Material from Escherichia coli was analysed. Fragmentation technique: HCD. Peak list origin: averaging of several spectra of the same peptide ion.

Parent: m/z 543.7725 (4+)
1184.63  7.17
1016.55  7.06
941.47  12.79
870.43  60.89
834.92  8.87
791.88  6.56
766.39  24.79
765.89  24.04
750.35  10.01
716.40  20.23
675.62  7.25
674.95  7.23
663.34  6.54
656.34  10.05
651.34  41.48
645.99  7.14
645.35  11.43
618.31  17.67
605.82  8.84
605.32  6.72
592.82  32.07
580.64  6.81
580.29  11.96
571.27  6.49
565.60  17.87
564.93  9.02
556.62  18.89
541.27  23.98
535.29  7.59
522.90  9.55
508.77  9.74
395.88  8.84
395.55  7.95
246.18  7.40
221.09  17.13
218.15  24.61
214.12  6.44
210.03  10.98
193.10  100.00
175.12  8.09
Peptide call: GYVNAHGTSTPAGDKAEAQAVK [90%]
Modifications: none
Matched intensity: 60%
Bond coverage: 10 of 21
Taxon: Escherichia coli
Residues the ladder does not order: G1-Y2, G7-T10, P11-A12, G13-K15, E17-A20, V21-K22
Peak labels: 193.10 -> a2, 214.12 -> VN internal, 221.09 -> b2, 246.18 -> y2, 395.55 -> y12 3+, 395.88 -> y12 3+ isotope, 508.77 -> y10 2+, 535.29 -> y11-H2O 2+, 556.62 -> y17 3+, 580.29 -> y18 3+, 580.64 -> y18 3+ isotope, 592.82 -> y12 2+, 618.31 -> y19 3+, 645.35 -> y6, 651.34 -> y20 3+, 716.40 -> y7, 765.89 -> y16 2+, 766.39 -> y16 2+ isotope, 1016.55 -> y10, 1184.63 -> y12